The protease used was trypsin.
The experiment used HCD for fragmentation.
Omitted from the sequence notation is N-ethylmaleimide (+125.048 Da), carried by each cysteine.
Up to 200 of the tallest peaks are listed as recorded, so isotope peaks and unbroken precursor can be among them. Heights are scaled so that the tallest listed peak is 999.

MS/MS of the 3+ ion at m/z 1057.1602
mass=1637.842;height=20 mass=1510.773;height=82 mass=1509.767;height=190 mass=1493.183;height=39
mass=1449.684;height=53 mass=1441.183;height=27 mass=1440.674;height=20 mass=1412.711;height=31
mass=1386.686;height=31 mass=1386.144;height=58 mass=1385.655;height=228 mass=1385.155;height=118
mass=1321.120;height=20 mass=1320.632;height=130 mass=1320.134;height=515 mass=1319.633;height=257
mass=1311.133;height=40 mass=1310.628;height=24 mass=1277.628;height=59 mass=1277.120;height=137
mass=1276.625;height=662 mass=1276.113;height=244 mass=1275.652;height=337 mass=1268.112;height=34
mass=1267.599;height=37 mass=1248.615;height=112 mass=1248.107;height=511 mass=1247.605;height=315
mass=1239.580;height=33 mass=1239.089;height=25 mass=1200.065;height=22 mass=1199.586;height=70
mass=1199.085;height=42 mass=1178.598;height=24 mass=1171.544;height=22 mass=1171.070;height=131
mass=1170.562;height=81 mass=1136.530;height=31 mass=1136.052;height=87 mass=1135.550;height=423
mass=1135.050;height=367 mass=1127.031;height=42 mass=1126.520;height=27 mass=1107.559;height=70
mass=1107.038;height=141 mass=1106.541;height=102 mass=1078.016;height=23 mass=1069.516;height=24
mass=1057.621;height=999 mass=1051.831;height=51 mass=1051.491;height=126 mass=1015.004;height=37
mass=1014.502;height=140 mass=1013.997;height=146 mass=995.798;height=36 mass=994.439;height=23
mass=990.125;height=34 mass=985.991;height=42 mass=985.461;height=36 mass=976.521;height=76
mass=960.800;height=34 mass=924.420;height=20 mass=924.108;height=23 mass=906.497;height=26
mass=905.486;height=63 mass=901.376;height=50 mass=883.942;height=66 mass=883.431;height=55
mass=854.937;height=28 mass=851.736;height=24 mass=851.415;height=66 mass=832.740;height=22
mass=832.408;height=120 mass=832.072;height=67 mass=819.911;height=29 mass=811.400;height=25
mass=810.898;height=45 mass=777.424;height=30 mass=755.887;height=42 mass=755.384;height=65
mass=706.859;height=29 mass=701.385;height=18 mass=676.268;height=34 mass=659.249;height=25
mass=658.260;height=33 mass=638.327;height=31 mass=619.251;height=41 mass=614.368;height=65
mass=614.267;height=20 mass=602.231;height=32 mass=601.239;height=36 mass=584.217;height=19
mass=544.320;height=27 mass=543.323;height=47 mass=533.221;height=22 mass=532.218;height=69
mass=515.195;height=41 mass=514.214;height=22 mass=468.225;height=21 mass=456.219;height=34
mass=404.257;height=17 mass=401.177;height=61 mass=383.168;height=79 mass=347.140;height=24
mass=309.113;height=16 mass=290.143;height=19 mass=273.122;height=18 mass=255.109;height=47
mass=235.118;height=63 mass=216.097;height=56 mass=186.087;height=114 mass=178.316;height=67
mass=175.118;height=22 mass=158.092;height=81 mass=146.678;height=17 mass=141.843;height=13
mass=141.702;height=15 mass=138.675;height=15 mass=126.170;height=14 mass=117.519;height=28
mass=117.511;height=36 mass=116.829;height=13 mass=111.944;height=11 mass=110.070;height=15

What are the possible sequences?
NASQMSGPGAGGQGGFGAQPHPAMAGAYAPSLAR - 99%

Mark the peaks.
110.070 = imm(H) | 158.092 = a2 | 175.118 = y1 | 186.087 = b2 | 216.097 = int. SQ | 235.118 = int. PH | 255.109 = b3-H2O | 273.122 = b3 | 347.140 = int. SQM | 383.168 = b4-H2O | 401.177 = b4 | 514.214 = b5-H2O | 515.195 = b5-NH3 | 532.218 = b5 | 533.221 = b5 isotope | 543.323 = y5 | 601.239 = b6-H2O | 602.231 = b6-NH3 | 614.368 = y6 | 619.251 = b6 | 638.327 = y13++ | 658.260 = b7-H2O | 659.249 = b7-NH3 | 676.268 = b7 | 706.859 = y14++ | 755.384 = y15++ | 755.887 = y15++ isotope | 777.424 = y7 | 810.898 = y16-NH3++ | 811.400 = y16-NH3++ isotope | 854.937 = y17++ | 883.431 = y18++ | 901.376 = b10 | 905.486 = y9 | 906.497 = y9 isotope | 976.521 = y10 | 1013.997 = y21++ | 1014.502 = y21++ isotope | 1015.004 = y21++ 2nd isotope | 1051.491 = precursor-NH3+++ | 1051.831 = precursor-NH3+++ isotope | 1069.516 = y22-NH3++ | 1078.016 = y22++ | 1106.541 = y23++ | 1107.038 = y23++ isotope | 1107.559 = y11 | 1126.520 = y24-NH3++ | 1127.031 = y24-NH3++ isotope | 1135.050 = y24++ | 1135.550 = y24++ isotope | 1136.052 = y24++ 2nd isotope | 1170.562 = y25++ | 1171.070 = y25++ isotope | 1178.598 = y12 | 1199.085 = y26++ | 1199.586 = y26++ isotope | 1239.089 = y27-NH3++ | 1239.580 = y27-NH3++ isotope | 1247.605 = y27++ | 1248.107 = y27++ isotope | 1248.615 = y27++ 2nd isotope | 1267.599 = y28-NH3++ | 1275.652 = y13 | 1276.113 = y28++ | 1276.625 = y28++ isotope | 1277.120 = y28++ 2nd isotope | 1277.628 = y28++ 3rd isotope | 1310.628 = y29-H2O++ | 1311.133 = y29-H2O++ isotope | 1319.633 = y29++ | 1320.134 = y29++ isotope | 1320.632 = y29++ 2nd isotope | 1385.155 = y30++ | 1385.655 = y30++ isotope | 1412.711 = y14 | 1440.674 = y31-NH3++ | 1441.183 = y31-NH3++ isotope | 1509.767 = y15 | 1510.773 = y15 isotope | 1637.842 = y16

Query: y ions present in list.
y1, y5, y6, y7, y9, y10, y11, y12, y13, y14, y15, y16, y17, y18, y21, y22, y23, y24, y25, y26, y27, y28, y29 and y30.